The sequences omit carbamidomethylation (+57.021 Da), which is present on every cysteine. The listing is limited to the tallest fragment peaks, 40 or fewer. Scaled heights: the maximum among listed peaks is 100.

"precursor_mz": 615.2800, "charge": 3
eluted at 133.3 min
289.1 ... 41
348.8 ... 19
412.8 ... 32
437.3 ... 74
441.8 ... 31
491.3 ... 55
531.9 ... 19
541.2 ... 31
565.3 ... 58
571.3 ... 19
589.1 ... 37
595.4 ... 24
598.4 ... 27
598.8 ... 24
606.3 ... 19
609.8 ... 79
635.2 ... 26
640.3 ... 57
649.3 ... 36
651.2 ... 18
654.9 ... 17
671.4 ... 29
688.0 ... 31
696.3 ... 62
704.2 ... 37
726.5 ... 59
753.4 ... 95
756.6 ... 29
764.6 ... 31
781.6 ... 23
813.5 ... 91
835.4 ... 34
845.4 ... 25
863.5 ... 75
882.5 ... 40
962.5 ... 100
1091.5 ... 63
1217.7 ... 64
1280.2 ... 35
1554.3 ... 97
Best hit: SMDTTLDVVEGMQFDR
Assignment confidence: 0.99
Mods: none | Molecular formula: C76H122N20O29S2 | Monoisotopic mass: 1842.8128 Da | Matched intensity: 59% | Cleavages seen: 11 of 15 | Taxon: Desulfonema magnum | Observed mass: 1842.818 Da
Annotated peaks: 437.3 -> y3, 565.3 -> y4, 696.3 -> y5, 348.8 -> y5^2, 753.4 -> y6, 882.5 -> y7, 441.8 -> y7^2, 491.3 -> y8^2, 541.2 -> y9^2, 598.4 -> y10^2, 654.9 -> y11^2, 813.5 -> y14^2, 649.3 -> b6, 863.5 -> b8, 962.5 -> b9, 1091.5 -> b10, 640.3 -> b12^2, 704.2 -> b13^2, 835.4 -> b15^2, 531.9 -> y9-H2O^2, 845.4 -> b8-H2O

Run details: Derived from Desulfonema magnum str. Montpellier. Experimental condition: material: cells; medium: fumarate; extract: whole-cell lysate, in-solution tryptic digest (shotgun). Enzyme used for proteolysis: trypsin. Note that the instrument was Bruker Daltonics amaZon series. The fragment scans are low resolution (about ±0.5 m/z).